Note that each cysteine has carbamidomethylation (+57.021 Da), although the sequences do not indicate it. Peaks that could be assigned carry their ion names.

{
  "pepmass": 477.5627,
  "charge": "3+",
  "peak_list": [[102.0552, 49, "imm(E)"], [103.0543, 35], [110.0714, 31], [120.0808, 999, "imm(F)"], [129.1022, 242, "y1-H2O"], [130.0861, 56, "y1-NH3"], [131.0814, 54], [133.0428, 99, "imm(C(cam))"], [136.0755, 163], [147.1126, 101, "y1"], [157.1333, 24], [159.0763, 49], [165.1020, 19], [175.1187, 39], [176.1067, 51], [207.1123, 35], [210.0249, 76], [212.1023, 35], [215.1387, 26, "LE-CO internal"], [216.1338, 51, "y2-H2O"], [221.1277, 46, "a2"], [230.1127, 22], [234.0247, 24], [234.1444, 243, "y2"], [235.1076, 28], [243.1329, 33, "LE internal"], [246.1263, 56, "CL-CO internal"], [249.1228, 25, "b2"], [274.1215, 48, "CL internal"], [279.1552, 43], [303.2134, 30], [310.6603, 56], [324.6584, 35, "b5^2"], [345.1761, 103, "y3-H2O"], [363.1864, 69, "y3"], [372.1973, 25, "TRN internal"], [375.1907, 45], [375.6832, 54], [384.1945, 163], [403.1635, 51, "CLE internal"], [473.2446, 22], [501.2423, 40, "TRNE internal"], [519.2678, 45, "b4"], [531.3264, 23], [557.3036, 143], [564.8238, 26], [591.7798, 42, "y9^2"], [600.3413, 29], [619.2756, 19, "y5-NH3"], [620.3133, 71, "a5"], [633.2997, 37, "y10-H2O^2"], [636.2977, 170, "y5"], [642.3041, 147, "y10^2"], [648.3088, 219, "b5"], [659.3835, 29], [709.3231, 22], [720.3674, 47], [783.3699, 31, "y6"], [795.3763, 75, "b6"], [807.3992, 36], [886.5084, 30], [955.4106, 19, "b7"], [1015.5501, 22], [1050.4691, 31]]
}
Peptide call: FTRNEFCLESK, almost certain
Mods: only the fixed ones; Matched intensity: 68%; Cleavages seen: 9 of 10; Measured neutral mass: 1429.666 Da; Residues whose order the peaks leave open: R3-N4

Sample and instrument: The sample under study is from Arabidopsis thaliana.